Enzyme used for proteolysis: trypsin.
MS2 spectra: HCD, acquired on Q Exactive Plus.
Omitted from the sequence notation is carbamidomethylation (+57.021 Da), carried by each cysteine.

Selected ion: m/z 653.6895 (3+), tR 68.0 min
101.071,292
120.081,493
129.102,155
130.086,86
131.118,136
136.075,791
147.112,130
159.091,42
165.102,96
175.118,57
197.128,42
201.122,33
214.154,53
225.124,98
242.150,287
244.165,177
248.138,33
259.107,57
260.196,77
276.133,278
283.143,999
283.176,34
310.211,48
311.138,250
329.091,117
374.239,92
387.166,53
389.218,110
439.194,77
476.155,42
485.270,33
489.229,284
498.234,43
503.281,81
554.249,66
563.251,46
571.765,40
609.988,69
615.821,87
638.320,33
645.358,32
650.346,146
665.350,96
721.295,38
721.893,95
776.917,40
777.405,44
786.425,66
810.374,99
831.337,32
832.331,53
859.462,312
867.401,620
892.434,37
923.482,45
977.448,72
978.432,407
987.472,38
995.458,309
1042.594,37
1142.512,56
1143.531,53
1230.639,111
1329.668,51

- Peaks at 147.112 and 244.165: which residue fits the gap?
  The gap amounts to 97.053; the matching residue is proline (P) at residue mass 97.053.

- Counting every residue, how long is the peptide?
  It has 17 residues.

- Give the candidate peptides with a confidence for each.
  IQFQLVSEDLDKNGKPK
Assignment confidence: almost certain
Other contenders: none

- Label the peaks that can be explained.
  147.112 y1+, 244.165 y2+, 1230.639 y11+, 615.821 y11++, 665.350 y12++, 721.893 y13++, 859.462 y15++, 923.482 y16++, 242.150 b2+, 389.218 b3+, 129.102 y1-H2O+, 130.086 y1-NH3+, 776.917 y14-H2O++, 777.405 y14-NH3++, 225.124 b2-NH3+, 214.154 a2+, 283.176 internal GKP, 101.071 Q immonium, 120.081 F immonium

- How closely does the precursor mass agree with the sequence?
  Calc. m/z 653.6897, error -0.3 ppm.

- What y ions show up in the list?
  y1, y2, y11, y12, y13, y15 and y16.